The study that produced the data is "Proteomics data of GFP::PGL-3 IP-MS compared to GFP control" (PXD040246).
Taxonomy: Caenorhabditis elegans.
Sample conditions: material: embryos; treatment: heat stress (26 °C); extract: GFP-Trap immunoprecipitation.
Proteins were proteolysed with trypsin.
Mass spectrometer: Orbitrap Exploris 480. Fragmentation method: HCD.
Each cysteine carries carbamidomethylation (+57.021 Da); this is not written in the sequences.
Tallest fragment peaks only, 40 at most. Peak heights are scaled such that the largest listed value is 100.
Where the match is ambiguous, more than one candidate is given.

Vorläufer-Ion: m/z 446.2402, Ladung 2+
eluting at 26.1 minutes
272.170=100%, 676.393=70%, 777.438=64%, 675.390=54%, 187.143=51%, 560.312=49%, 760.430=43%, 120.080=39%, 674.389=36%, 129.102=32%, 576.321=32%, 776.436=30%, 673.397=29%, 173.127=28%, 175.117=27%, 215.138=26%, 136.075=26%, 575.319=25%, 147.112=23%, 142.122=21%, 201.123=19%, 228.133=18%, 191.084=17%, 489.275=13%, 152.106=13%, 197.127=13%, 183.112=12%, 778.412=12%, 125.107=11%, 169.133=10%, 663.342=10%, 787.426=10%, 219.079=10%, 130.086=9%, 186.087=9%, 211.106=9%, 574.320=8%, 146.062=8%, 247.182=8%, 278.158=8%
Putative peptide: MSIANSIR (0.99)
Monoisotopic mass: 890.4644 Da
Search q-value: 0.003
Organism: Caenorhabditis elegans
Precursor neutral mass: 890.466 Da
Order not fixed by the main ion series: N5-I7
Interpreted peaks: [(175.12, "y1"), (191.08, "a2"), (219.08, "b2"), (489.28, "y4"), (560.31, "y5"), (673.40, "y6"), (760.43, "y7")]